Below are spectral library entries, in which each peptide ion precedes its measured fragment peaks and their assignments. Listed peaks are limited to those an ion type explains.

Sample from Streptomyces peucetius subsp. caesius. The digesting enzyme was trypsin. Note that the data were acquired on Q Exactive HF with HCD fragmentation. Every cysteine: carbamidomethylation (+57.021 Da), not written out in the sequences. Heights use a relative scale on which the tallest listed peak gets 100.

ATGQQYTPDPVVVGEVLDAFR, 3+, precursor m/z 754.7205
157.098 [4] internal VG
158.093 [5] y1-NH3
159.077 [4] internal TG
169.134 [20] internal PV-CO
171.149 [12] internal VV-CO
173.093 [5] b2
175.119 [21] y1
181.098 [5] internal TP-H2O
186.088 [5] internal GQ
187.073 [8] internal GE
197.128 [13] internal PV
199.109 [4] internal TP
199.145 [7] internal VV
201.123 [4] internal EV-CO
213.087 [18] internal PD
229.120 [3] internal EV
256.166 [4] internal VVG
286.139 [14] internal VGE
287.138 [5] internal TGQ
296.197 [11] internal PVV
305.160 [4] y2-NH3
310.140 [6] internal PDP
322.186 [7] y2
358.173 [6] b4
385.208 [4] internal VVGE
393.225 [51] y3
409.208 [8] internal PDPV
486.233 [9] b5
491.221 [4] y4-NH3
508.252 [30] y4
621.336 [40] y5
631.289 [5] b6-H2O
632.271 [5] b6-NH3
649.295 [15] b6
720.404 [29] y6
732.333 [16] b7-H2O
750.343 [19] b7
849.450 [17] y7
906.469 [100] y8
962.421 [26] b9
1005.535 [54] y9
1104.606 [31] y10
1140.538 [5] b11-H2O
1141.525 [6] b11-NH3
1158.548 [18] b11
1257.600 [6] b12
Certainty: near certain